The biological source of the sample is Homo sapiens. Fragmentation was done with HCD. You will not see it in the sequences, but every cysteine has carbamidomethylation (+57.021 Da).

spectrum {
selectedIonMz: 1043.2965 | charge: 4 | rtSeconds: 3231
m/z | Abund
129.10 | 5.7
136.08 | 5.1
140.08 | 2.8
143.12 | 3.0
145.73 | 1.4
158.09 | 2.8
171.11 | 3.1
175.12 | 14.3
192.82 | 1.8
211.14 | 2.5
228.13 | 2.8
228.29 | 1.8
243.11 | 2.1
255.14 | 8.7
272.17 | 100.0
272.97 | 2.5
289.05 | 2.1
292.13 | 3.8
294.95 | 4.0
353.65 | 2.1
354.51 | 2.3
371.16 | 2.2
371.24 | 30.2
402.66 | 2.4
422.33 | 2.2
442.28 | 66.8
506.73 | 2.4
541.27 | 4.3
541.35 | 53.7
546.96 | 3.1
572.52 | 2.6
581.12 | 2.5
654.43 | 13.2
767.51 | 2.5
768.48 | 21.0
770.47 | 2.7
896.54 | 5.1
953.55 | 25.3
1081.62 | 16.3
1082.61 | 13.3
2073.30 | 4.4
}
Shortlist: {"GGGRAVYQSMCKPITGTINDLNQQVWTLQGQNLVAVPR": "probable"}
PTMs: only the fixed ones | Formula: C180H293N55O55S2 | Calculated monoisotopic mass: 4169.1263 Da | Error: +7.3 ppm | Intensity explained: 84% | Cleavages seen: 10 of 37 | Protein match: Interleukin-36 gamma (IL36G, Q9NZH8) | Protein's organism: Homo sapiens | Order not fixed by the main ion series: G1-L28
Peak assignments:
| m/z | ion |
|---|---|
| 136.08 | immonium Y |
| 143.12 | internal-AV-CO |
| 158.09 | y1-NH3 |
| 171.11 | internal-AV |
| 175.12 | y1 |
| 211.14 | internal-PI |
| 228.13 | internal-IN |
| 243.11 | internal-NQ |
| 255.14 | y2-NH3 |
| 272.17 | y2 |
| 292.13 | internal-YQ |
| 371.24 | y3 |
| 442.28 | y4 |
| 541.35 | y5 |
| 654.43 | y6 |
| 768.48 | y7 |
| 896.54 | y8 |
| 953.55 | y9 |
| 1081.62 | y10 |